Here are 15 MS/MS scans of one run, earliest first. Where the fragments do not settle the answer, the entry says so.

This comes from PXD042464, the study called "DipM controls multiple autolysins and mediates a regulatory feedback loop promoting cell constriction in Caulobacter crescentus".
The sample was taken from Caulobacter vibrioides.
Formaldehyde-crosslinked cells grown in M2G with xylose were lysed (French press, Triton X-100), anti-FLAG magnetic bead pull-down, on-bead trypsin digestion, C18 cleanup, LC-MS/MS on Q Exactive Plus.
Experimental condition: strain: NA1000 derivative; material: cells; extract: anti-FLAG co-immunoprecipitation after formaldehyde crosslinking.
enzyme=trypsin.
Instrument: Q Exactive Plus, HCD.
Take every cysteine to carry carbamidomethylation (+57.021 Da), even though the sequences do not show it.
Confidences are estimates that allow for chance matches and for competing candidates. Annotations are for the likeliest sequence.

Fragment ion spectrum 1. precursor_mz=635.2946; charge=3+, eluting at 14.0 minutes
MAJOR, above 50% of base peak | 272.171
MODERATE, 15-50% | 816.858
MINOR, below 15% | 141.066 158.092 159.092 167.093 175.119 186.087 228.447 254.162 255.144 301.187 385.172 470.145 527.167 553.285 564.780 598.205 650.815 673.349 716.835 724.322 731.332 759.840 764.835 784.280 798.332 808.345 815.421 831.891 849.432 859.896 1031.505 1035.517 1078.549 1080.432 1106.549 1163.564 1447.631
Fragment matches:
ion	m/z
y1-NH3	158.092
y1	175.119
y2-H2O	254.162
y2-NH3	255.144
y2	272.171
Assignment: [Acetyl]-M[Oxidation]SEAALTPAFEEPEAPR
Match confidence: 60%
Runners-up: none
Precursor neutral mass: 1902.862 Da

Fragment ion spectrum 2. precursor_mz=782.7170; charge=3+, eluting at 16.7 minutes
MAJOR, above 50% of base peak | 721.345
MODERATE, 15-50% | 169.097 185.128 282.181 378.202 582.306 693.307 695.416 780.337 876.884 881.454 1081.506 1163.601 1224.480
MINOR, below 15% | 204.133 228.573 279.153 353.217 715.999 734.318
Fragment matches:
ion	m/z
internal AP	169.097
b2	185.128
y2	204.133
b3	282.181
b4	353.217
y4	378.202
y7	693.307
y22+++	721.345
y15++	734.318
y8	780.337
y18++	876.884
y22++	1081.506
y13	1224.480
Assignment: IAPAIKDAVKDGGDNTSGEESSGK
Match confidence: 90%
Runners-up: none
Modified residues: none
Formula: C96H160N28O40
Error: -2.3 ppm
Backbone bonds with an ion: 10 of 23
Protein's organism: Caulobacter vibrioides
Precursor neutral mass: 2345.129 Da
Residues the ladder does not order: I1-A2, I5-K6, D7-V9, K10-D11, G12-T16, G18-E20, G23-K24

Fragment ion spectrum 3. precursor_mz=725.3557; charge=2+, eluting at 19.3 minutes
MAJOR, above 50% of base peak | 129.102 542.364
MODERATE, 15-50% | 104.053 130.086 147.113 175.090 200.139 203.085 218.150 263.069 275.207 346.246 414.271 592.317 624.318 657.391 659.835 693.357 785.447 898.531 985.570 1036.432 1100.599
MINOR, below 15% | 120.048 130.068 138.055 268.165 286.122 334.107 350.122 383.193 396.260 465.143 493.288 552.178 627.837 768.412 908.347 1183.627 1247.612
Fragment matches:
ion	m/z
immonium M	104.053
y1-H2O	129.102
y1-NH3	130.086
y1	147.113
a2	175.090
internal AK	200.139
b2	203.085
internal M[Oxidation]D	263.069
internal PVA	268.165
y2	275.207
b3-CH4SO	286.122
internal AM[Oxidation]D	334.107
y3	346.246
b3	350.122
internal DPVA	383.193
internal PVAK	396.260
b4	465.143
y9++	493.288
y5	542.364
b5	552.178
y11-CH4SO++	592.317
y11++	624.318
y12-CH4SO++	627.837
y6	657.391
y12++	659.835
precursor-CH4SO++	693.357
y7-NH3	768.412
y7	785.447
y8	898.531
b8	908.347
y9	985.570
y10	1100.599
y11-CH4SO	1183.627
y11	1247.612
Assignment: MAM[Oxidation]DSLQDPVAKK
Match confidence: 99%
Runners-up: none
Modified residues: oxidation on M3
Formula: C60H104N16O21S2
Error: -2.4 ppm
Backbone bonds with an ion: 11 of 12
Protein's organism: Caulobacter vibrioides
Precursor neutral mass: 1448.697 Da
Residues the ladder does not order: P9-V10

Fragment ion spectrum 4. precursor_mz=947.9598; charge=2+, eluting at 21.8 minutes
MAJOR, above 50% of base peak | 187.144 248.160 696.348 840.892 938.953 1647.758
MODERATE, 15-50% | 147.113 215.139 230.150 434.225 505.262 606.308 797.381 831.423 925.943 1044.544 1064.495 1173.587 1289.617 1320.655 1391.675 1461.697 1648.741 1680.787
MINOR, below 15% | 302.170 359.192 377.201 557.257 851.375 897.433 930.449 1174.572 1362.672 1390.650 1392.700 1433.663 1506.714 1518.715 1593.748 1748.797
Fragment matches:
ion	m/z
y1	147.113
a2	187.144
b2	215.139
y2-H2O	230.150
y2	248.160
b3	302.170
y3-H2O	359.192
y3	377.201
y4	434.225
y5	505.262
b6-H2O	557.257
y6	606.308
y14++	696.348
y16++	797.381
y9	831.423
y17++	840.892
b8	851.375
y18++	897.433
precursor-H2O++	938.953
y11	1044.544
b10	1064.495
y12	1173.587
b13	1289.617
y13	1320.655
b14	1390.650
y14	1391.675
b15	1461.697
y15	1506.714
b16	1518.715
y16	1593.748
b17	1647.758
y17	1680.787
b18	1748.797
Assignment: TLSSDAFEGRGPATAGETK
Match confidence: 99%
Runners-up: none
Modified residues: none
Formula: C79H127N23O31
Error: -0.9 ppm
Backbone bonds with an ion: 15 of 18
Protein's organism: Caulobacter vibrioides
Precursor neutral mass: 1893.905 Da
Residues the ladder does not order: G9-R10, G11-A13

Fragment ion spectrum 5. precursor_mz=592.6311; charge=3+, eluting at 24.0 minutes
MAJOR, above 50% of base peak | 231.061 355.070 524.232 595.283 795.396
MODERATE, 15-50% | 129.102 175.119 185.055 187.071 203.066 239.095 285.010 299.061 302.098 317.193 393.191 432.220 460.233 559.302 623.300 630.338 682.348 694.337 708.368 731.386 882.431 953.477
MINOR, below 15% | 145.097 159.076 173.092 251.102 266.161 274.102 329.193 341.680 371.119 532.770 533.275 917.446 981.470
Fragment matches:
ion	m/z
y1	175.119
b2	266.161
y3-CH4SO	329.193
b6++	341.680
y3	393.191
y4-CH4SO	460.233
y4	524.232
b10-H2O++	532.770
b10-H2O++ M+1	533.275
y5-CH4SO	559.302
y5	623.300
y6-CH4SO	630.338
b6	682.348
y6	694.337
y7-CH4SO	731.386
y9-CH4SO	917.446
Assignment: HKLTSDLGETAVMAM[Oxidation]R
Match confidence: 95%
Runners-up: none
Modified residues: oxidation on M15
Formula: C73H126N22O25S2
Error: +0.5 ppm
Backbone bonds with an ion: 7 of 15
Protein's organism: Caulobacter vibrioides
Precursor neutral mass: 1774.871 Da
Residues the ladder does not order: H1-K2, L3-D6, L7-T10, A14-M15
Apparently also in the isolation window: DDASSLYDAAR, 2+, precursor 592.26. Ions: b2 231.061, b3 302.098, y3 317.193, y4 432.220, y5 595.283, y6 708.368, y7 795.396, y8 882.431

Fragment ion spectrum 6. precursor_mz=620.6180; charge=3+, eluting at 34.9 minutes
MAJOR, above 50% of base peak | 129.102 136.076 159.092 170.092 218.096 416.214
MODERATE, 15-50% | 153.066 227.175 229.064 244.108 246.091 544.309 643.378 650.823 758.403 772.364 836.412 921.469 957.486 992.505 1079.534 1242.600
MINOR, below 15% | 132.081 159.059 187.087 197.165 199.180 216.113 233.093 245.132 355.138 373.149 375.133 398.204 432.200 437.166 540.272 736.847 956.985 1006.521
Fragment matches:
ion	m/z
y1-H2O	129.102
immonium Y	136.076
immonium W	159.092
internal GW-CO	216.113
a2	218.096
b2-NH3	229.064
internal GW	244.108
b2	246.091
internal EGW-H2O	355.138
internal EGW	373.149
b3	375.133
y4-H2O	398.204
y4	416.214
internal SAYD	437.166
y10++	540.272
y5	544.309
y6	643.378
y7	758.403
y8	921.469
y9	992.505
y10	1079.534
y11	1242.600
Assignment: NMEGWYSAYDVKPGDK
Match confidence: 90%
Runners-up: none
Modified residues: none
Formula: C83H118N20O27S
Error: +6.8 ppm
Backbone bonds with an ion: 10 of 15
Protein's organism: Caulobacter vibrioides
Precursor neutral mass: 1858.832 Da
Residues the ladder does not order: N1-M2, G4-W5, P13-K16

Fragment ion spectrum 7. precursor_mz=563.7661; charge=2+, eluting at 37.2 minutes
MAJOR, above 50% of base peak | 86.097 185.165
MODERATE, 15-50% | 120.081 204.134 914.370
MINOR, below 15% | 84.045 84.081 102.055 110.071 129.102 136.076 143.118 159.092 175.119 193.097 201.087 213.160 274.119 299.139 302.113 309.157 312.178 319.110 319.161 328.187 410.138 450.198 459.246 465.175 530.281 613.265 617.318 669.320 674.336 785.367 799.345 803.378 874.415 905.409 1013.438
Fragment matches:
ion	m/z
immonium K-NH3	84.081
immonium L/I	86.097
y1-H2O	129.102
immonium Y	136.076
immonium W	159.092
a2	185.165
y2	204.134
b2	213.160
internal DW-CO	274.119
internal DW	302.113
y3	319.161
b3	328.187
internal YMD	410.138
y4	450.198
internal DWY	465.175
y5	613.265
y6	799.345
y7	914.370
y8	1013.438
Assignment: IVDWYMDGK
Match confidence: 99%
Runners-up: none
Modified residues: none
Formula: C52H75N11O15S
Error: +1.0 ppm
Backbone bonds with an ion: 7 of 8
Protein's organism: Caulobacter vibrioides
Precursor neutral mass: 1125.518 Da
Residues the ladder does not order: G8-K9

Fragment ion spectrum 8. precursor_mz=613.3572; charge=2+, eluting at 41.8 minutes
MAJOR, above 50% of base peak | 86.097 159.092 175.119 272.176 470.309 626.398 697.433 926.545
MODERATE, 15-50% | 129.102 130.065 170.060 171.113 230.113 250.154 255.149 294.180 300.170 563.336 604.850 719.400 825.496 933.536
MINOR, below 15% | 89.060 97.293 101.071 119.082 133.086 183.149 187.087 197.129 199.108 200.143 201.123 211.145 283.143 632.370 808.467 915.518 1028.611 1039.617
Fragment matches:
ion	m/z
immonium L/I	86.097
immonium Q	101.071
immonium W	159.092
y1	175.119
internal VP	197.129
internal TQ	230.113
a2	272.176
b2	300.170
y4	470.309
precursor-NH3++	604.850
y6	626.398
y7	697.433
y8-NH3	808.467
y8	825.496
y9	926.545
y10	1039.617
Assignment: WLTQAGVPVVR
Match confidence: 99%
Runners-up: none
Modified residues: none
Formula: C57H92N16O14
Error: +1.6 ppm
Backbone bonds with an ion: 7 of 10
Protein's organism: Caulobacter vibrioides
Precursor neutral mass: 1224.700 Da
Residues the ladder does not order: G6-V7, P8-V10

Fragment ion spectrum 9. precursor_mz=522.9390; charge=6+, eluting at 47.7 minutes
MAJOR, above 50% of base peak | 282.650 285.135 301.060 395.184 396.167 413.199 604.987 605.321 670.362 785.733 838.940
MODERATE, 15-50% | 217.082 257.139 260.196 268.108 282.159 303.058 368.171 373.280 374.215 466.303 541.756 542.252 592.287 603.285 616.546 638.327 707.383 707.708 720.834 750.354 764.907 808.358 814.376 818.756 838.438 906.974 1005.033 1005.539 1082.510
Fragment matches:
ion	m/z
y2	260.196
y3	373.280
y14+++	604.987
y14+++ M+1	605.321
y16+++	670.362
y11++	707.383
y12++	764.907
y13++	838.438
y13++ M+1	838.940
y14++	906.974
y16++	1005.033
y16++ M+1	1005.539
Assignment: AVQFHPVTDEPVHFDLYRVDEHQLIK
Match confidence: 90%
Runners-up: none
Modified residues: none
Formula: C144H214N38O41
Error: +2.4 ppm
Backbone bonds with an ion: 7 of 25
Protein's organism: Caulobacter vibrioides
Precursor neutral mass: 3131.590 Da
Residues the ladder does not order: A1-E10, P11-V12, L16-Q23, I25-K26

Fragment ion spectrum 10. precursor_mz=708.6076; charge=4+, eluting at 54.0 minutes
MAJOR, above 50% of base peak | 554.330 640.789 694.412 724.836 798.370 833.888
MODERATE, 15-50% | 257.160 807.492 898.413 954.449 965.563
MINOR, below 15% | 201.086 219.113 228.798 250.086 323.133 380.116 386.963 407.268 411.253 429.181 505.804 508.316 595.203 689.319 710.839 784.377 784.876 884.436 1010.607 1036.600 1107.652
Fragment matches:
ion	m/z
internal AE	201.086
internal AF	219.113
y3	407.268
y4	508.316
b12++	640.789
b13++	689.319
y6	694.412
b14++	724.836
b15++	798.370
y7	807.492
b16++	833.888
b17++	898.413
b9	954.449
y9	965.563
y10	1036.600
Assignment: SVDHGLAHHPDNPAFAEASALSVTFLK
Match confidence: 90%
Runners-up: none
Modified residues: none
Formula: C127H191N35O39
Error: -0.9 ppm
Backbone bonds with an ion: 12 of 26
Protein's organism: Caulobacter vibrioides
Precursor neutral mass: 2830.401 Da
Residues the ladder does not order: S1-H9, P10-N12, S19-A20, S22-V23, F25-K27

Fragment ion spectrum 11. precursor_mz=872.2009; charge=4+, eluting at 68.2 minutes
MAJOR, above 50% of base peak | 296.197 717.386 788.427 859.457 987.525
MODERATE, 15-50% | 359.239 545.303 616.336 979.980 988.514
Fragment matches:
ion	m/z
b3-H2O	296.197
y3	359.239
y5	545.303
y6	616.336
y7	717.386
y8	788.427
y9	859.457
y10	987.525
Assignment: ITVVADAPPTPAEFKTFEDLEVQQAATAADLAR
Match confidence: 60%
Runners-up: none
Precursor neutral mass: 3484.774 Da

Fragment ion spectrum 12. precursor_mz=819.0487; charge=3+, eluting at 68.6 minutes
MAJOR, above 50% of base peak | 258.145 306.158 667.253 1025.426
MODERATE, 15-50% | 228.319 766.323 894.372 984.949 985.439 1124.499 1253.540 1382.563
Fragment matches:
ion	m/z
b3	258.145
y2	306.158
y5	667.253
y6	766.323
y7	894.372
y8	1025.426
y9	1124.499
y10	1253.540
y11	1382.563
Assignment: SGLMVGLGETKEEVMQVMDDMR
Match confidence: 90%
Runners-up: none
Modified residues: none
Formula: C100H171N27O36S4
Error: -0.8 ppm
Backbone bonds with an ion: 9 of 21
Protein's organism: Caulobacter vibrioides
Precursor neutral mass: 2454.124 Da
Residues the ladder does not order: S1-L3, M4-K11, M18-D20, M21-R22

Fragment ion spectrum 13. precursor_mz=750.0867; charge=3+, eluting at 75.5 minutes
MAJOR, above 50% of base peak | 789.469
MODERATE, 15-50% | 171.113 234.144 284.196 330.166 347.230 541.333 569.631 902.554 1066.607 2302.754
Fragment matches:
ion	m/z
b2	171.113
y2	234.144
b3	284.196
internal LSE	330.166
y3	347.230
y7	789.469
y8	902.554
Assignment: VALITGVTGQDGAYLSELLLSK
Match confidence: 90%
Runners-up: none
Modified residues: none
Formula: C101H170N24O33
Error: +0.9 ppm
Backbone bonds with an ion: 6 of 21
Protein's organism: Caulobacter vibrioides
Precursor neutral mass: 2247.238 Da
Residues the ladder does not order: V1-A2, I4-Y14, S16-L19, S21-K22

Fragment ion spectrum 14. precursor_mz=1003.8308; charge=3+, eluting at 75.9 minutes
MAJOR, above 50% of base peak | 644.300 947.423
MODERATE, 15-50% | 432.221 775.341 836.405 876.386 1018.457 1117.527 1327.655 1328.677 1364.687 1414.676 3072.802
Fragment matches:
ion	m/z
y3	432.221
y5	644.300
y6	775.341
y7	876.386
y8	947.423
y9	1018.457
y10	1117.527
y12	1327.655
Assignment: LYDGLTAMGFLTGPSASPIVAATMPDQER
Match confidence: 90%
Runners-up: none
Modified residues: none
Formula: C132H209N33O43S2
Error: +2.7 ppm
Backbone bonds with an ion: 8 of 28
Protein's organism: Caulobacter vibrioides
Precursor neutral mass: 3008.471 Da
Residues the ladder does not order: L1-S17, P18-I19, P25-D26, Q27-R29

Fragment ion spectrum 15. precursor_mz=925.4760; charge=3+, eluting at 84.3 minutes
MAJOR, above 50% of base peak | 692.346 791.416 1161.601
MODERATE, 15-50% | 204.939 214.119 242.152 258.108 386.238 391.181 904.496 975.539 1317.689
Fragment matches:
ion	m/z
b2	214.119
internal IQ	242.152
internal GEA	258.108
y3	391.181
y6	692.346
y7	791.416
y8	904.496
y9	975.539
y11	1161.601
y13	1317.689
Assignment: VNPGFDTAETIQALGVGEALVSTLDEK
Match confidence: 90%
Runners-up: none
Modified residues: none
Formula: C121H196N30O44
Error: +1.4 ppm
Backbone bonds with an ion: 8 of 26
Protein's organism: Caulobacter vibrioides
Precursor neutral mass: 2773.406 Da
Residues the ladder does not order: V1-N2, P3-L14, G15-V16, G17-E18, S22-L24, D25-K27